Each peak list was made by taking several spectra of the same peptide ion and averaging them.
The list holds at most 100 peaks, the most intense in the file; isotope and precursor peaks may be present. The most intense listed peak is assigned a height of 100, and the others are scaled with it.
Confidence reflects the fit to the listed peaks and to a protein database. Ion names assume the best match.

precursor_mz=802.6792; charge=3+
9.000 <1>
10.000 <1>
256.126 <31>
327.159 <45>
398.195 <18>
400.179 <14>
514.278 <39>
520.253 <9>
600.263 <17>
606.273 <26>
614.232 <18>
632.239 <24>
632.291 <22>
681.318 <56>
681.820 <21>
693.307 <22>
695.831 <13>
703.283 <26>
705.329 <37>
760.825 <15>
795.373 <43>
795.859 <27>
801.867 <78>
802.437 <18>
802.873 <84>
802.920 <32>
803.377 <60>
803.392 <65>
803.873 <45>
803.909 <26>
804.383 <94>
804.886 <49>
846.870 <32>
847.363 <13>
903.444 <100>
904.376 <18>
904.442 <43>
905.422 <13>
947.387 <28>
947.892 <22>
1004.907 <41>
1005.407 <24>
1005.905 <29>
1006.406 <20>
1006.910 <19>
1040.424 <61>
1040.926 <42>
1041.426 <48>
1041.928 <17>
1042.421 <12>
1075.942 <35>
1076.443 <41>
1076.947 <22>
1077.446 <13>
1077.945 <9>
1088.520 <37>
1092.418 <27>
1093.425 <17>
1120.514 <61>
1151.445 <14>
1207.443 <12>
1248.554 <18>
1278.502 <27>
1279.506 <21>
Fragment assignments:
y20(2+) 1040.424
y20(2+) M+2 1041.426
b4 327.159
y20(2+) M+1 1040.926
y19(2+) 1004.907
y21(2+) M+1 1076.443
y21(2+) 1075.942
b3 256.126
y19(2+) M+2 1005.905
y18(2+) 947.387
y15(2+) 795.859
y11 1278.502
y19(2+) M+1 1005.407
y18(2+) M+1 947.892
y21(2+) M+2 1076.947
y11 M+1 1279.506
y19(2+) M+3 1006.406
b5 398.195
y20(2+) M+3 1041.928
b7 600.263
y21(2+) M+3 1077.446
Call: (+42.01)-AAAAADSDTAAAVGAMSTC(+57.02)AHC(+57.02)QR
Certainty: 90%
Modifications: acetylation on the N-terminus, carbamidomethylation on C19 and carbamidomethylation on C22
Residues the ladder does not order: A1-A3, D8-T9, A10-V13, G14-R24

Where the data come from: Taxonomy: Zea mays. The fragmentation method was CID.